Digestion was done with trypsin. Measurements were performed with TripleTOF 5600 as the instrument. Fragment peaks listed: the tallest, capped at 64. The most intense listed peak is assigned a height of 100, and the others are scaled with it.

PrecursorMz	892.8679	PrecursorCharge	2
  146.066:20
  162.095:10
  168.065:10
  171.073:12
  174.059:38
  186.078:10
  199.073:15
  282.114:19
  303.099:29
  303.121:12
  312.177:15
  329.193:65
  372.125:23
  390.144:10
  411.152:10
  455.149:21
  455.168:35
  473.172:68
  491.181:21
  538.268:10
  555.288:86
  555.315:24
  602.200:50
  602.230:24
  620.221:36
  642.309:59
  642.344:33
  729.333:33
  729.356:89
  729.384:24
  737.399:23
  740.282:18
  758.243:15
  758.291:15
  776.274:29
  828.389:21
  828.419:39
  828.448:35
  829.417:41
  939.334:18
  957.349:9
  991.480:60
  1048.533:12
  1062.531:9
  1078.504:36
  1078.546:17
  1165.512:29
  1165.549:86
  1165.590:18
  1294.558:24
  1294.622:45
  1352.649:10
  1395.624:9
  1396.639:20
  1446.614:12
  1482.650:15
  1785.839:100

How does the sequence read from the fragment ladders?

For precursor m/z 892.8679 and charge 2+: neutral mass 1783.721 Da.

y series, read from the C-terminus, starting from water plus a proton (19.018):
y(n) 329.193: +310.175 = a gap of unknown composition
y(n) 555.288: +226.095 = a gap that could be E + P
y(n) 642.309: +87.021 = S
y(n) 729.356: +87.047 = S
y(n) 828.419: +99.063 = V
y(n) 991.480: +163.061 = Y
y(n) 1078.504: +87.024 = S
y(n) 1165.549: +87.045 = S
y(n) 1395.624: +230.075 = a gap that could be E + T
y(n) 1482.650: +87.026 = S
MH+ exceeds the last y ion by 302.08, corresponding to a gap of unknown composition

b ladder from the N-terminus, baseline proton = 1.007:
b1 174.059: +173.052 = M with the terminal +42.01
b2 303.099: +129.040 = E
b4 491.181: +188.082 = a gap that could be S + T
b5 620.221: +129.040 = E
b(n) 957.349: +337.128 = a gap of unknown composition

Across the two ladders, b 491.181 to the complement of y 1395.624: 101.07 = T

Result: [+42.0106]-MESTESSYVSS{226.095}{310.175}, incomplete where a mass is shown.

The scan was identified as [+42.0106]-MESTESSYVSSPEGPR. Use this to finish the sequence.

226.095 = PE (calculated 226.095)
310.175 = GPR (calculated 310.175)
Its calculated mass is 1783.757 Da, and the precursor gives 1783.721.

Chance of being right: 99%
Annotated peaks: 174.059 = b1, 303.099 = b2, 329.193 = y3, 372.125 = b3-H2O, 473.172 = b4-H2O, 491.181 = b4, 538.268 = y5-NH3, 555.288 = y5, 620.221 = b5, 642.309 = y6, 729.356 = y7, 776.274 = b7-H2O, 828.419 = y8, 939.334 = b8-H2O, 957.349 = b8, 991.480 = y9, 1078.504 = y10, 1165.549 = y11, 1395.624 = y13, 1482.650 = y14